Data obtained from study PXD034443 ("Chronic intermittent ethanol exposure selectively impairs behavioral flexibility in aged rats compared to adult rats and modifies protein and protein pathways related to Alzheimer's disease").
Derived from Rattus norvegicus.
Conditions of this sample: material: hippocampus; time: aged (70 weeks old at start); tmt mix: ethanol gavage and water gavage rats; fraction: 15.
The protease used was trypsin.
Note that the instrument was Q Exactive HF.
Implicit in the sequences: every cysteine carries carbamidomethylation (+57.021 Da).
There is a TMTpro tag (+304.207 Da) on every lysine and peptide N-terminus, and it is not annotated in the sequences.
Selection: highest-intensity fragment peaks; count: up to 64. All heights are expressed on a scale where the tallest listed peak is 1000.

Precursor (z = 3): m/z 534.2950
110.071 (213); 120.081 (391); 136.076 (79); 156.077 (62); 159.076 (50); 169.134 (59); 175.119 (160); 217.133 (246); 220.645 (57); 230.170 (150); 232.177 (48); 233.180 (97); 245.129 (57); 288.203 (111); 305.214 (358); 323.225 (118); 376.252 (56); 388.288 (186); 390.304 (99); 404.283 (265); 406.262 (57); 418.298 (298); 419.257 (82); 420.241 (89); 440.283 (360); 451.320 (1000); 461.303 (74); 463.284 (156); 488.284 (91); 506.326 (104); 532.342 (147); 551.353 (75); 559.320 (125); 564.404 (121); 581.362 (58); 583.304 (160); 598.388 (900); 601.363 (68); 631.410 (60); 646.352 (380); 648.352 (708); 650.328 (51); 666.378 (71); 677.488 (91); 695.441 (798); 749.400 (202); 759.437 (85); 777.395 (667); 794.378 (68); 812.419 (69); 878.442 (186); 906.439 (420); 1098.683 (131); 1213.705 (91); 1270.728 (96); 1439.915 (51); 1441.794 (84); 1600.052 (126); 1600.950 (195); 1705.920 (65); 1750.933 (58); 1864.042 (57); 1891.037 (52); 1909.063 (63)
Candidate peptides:
1. IDDEEPFK | near certain, 99%
Modifications: only the fixed ones; Theoretical neutral mass: 1599.8641 Da; Mass error: -0.6 ppm; Bonds covered: 6 of 7; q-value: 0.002; Source protein: Ankyrin-3 (Ank3, O70511); Position in protein: 1939-1946; Species: Rattus norvegicus
Fragment annotation: 451.32 is y1 | 598.39 is y2 | 695.44 is y3 | 648.35 is b3 | 777.40 is b4 | 906.44 is b5 | 120.08 is immonium F | 305.21 is tag ion | 418.30 is b1 | 217.13 is int. PF-CO | 749.40 is a4 | 878.44 is a5 | 390.30 is a1 | 581.36 is y2-NH3 | 245.13 is int. PF